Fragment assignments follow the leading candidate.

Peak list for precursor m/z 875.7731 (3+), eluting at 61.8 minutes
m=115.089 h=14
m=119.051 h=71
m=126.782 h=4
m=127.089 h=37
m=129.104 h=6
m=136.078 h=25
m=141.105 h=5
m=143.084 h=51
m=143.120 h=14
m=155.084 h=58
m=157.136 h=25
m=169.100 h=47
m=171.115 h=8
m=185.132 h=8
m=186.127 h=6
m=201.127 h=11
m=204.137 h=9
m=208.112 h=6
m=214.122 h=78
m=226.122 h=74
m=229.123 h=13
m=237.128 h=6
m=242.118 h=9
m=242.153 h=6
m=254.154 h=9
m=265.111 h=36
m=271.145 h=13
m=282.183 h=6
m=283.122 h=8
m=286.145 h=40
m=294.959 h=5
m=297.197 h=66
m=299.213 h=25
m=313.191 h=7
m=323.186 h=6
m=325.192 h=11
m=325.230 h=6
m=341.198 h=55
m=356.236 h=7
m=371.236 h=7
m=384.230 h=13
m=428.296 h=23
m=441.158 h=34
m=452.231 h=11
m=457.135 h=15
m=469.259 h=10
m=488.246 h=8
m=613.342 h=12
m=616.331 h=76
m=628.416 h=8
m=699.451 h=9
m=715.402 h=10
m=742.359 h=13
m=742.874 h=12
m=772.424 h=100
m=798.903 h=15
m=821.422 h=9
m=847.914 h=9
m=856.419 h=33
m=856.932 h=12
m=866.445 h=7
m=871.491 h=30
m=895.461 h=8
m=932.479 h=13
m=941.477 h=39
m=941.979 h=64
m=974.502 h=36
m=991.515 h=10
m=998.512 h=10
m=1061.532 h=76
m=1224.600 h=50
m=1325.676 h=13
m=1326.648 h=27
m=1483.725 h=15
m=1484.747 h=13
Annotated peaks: y1-H2O = 129.104, immonium Y = 136.078, y2-H2O = 186.127, y2 = 204.137, internal GPA = 226.122, internal GID = 286.145, y3-H2O = 323.186, internal GPAV = 325.192, y3 = 341.198, y4-NH3 = 452.231, y4 = 469.259, y5 = 616.331, y6 = 715.402, y13++ = 742.359, y7 = 772.424, y8 = 871.491, y17-H2O++ = 932.479, y17++ = 941.477, y17++ isotope = 941.979, y13 = 1483.725
Candidate: M(ox)SKGPAVGIDLGTTYSC(cam)VGVFQHGK
P(correct): 90%
Modifications: oxidation on M1 and carbamidomethylation on C17
Molecular formula: C114H181N31O36S2
Error: +9.4 ppm
Intensity explained: 35%
Bond coverage: 9 of 24
Protein: Heat shock cognate 71 kDa protein (HSPA8, P11142)
Position in protein: 1-25
Species: Homo sapiens
Measured neutral mass: 2624.297 Da

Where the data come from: Sample species: Homo sapiens. For digestion, trypsin was used. MS2 fragmentation method: HCD.